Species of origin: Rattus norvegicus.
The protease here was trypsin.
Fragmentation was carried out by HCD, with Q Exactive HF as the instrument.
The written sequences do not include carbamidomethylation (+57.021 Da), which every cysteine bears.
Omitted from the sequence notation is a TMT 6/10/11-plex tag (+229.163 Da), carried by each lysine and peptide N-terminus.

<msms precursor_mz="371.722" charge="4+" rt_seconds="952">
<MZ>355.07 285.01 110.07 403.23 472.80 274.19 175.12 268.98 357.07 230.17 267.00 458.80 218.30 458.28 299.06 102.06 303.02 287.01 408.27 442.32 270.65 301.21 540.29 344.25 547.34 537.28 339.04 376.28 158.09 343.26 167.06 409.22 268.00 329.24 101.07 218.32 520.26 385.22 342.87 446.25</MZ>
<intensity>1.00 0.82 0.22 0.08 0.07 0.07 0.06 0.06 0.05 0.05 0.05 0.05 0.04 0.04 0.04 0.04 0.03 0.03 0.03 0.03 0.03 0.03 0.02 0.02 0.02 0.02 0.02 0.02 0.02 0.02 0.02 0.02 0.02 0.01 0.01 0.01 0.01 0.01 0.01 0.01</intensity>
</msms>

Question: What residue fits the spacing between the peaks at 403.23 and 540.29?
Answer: Here the gap is 137.06, a match for histidine (H) with its residue mass of 137.06.

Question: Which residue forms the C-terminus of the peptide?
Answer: Arginine [R].

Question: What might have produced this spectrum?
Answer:
* LDKEHEVR | 99%

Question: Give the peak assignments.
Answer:
- 102.06: E immonium
- 110.07: H immonium
- 158.09: y1-NH3+
- 175.12: y1+
- 230.17: whole tag
- 270.65: y4++
- 274.19: y2+
- 342.87: y6+++
- 343.26: b1+
- 385.22: y3-H2O+
- 403.23: y3+
- 408.27: b3++
- 458.28: b2+
- 472.80: b4++
- 540.29: y4+

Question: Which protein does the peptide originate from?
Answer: Growth hormone receptor (Ghr, P16310), residues 222 to 229; the same sequence is also encoded elsewhere (other genes: 1).